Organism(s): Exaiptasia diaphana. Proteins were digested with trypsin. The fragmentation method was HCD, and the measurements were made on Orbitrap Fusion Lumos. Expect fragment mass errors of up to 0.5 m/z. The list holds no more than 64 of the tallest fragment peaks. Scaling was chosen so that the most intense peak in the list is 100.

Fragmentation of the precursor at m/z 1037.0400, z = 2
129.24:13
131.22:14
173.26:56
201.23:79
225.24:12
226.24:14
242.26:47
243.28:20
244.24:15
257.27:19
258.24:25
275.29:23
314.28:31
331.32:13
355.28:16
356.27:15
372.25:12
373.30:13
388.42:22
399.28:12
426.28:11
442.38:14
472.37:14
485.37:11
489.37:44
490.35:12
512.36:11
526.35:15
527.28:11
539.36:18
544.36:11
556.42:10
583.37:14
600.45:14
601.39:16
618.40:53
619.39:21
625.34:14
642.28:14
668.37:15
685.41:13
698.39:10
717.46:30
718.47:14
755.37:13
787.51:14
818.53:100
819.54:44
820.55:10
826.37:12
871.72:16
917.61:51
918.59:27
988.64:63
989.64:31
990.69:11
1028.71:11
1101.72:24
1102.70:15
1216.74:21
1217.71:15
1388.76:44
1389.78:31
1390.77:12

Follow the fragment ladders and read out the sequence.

The precursor ion at m/z 1037.0400 carries charge 2+, so its neutral mass is 2072.065 Da.

y series read C-terminus first; origin at water plus a proton (19.018):
y2 275.29: +256.27 = possibly K/Q + K/Q
y3 388.42: +113.13 = L/I
y4 489.37: +100.95 = T
y5 618.40: +129.03 = E
y6 717.46: +99.06 = V
y7 818.53: +101.07 = T
y8 917.61: +99.08 = V
y9 988.64: +71.03 = A
y10 1101.72: +113.08 = L/I
y11 1216.74: +115.02 = D
y13 1388.76: +172.02 = maybe A + T, or D + G; order not shown
MH+ minus the last y ion: 684.31 = a gap that this step does not resolve

b series, read from the N-terminus, beginning at a proton (1.007):
b2 201.23: +200.22 = maybe A + E, or L/I + S, or T + V; order not shown
b3 314.28: +113.05 = L/I
b4 442.38: +128.10 = K/Q
b5 556.42: +114.04 = N
b6 685.41: +128.99 = E

So far the sequence reads <gap 200.22>L(K/Q)NE<gap 172.02>DLAVTVETL<gap 256.27>, with masses in place of the unread parts. L = Leu or Ile.

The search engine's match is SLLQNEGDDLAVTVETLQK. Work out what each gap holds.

SL weighs 200.116, for the gap of 200.22.
GD weighs 172.048, for the gap of 172.02.
QK weighs 256.154, for the gap of 256.27.
Its calculated mass is 2072.064 Da, and the precursor gives 2072.065.

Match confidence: confident
Matched peaks: 173.26 [a(2)] | 201.23 [b(2)] | 257.27 [y(2)-H2O] | 258.24 [y(2)-NH3] | 275.29 [y(2)] | 314.28 [b(3)] | 388.42 [y(3)] | 442.38 [b(4)] | 472.37 [y(4)-NH3] | 489.37 [y(4)] | 490.35 [y(4) isotope] | 539.36 [b(5)-NH3] | 556.42 [b(5)] | 601.39 [y(5)-NH3] | 618.40 [y(5)] | 619.39 [y(5) isotope] | 668.37 [b(6)-NH3] | 685.41 [b(6)] | 717.46 [y(6)] | 718.47 [y(6) isotope] | 818.53 [y(7)] | 819.54 [y(7) isotope] | 917.61 [y(8)] | 918.59 [y(8) isotope] | 988.64 [y(9)] | 989.64 [y(9) isotope] | 1101.72 [y(10)] | 1102.70 [y(10) isotope] | 1216.74 [y(11)] | 1217.71 [y(11) isotope] | 1388.76 [y(13)] | 1389.78 [y(13) isotope]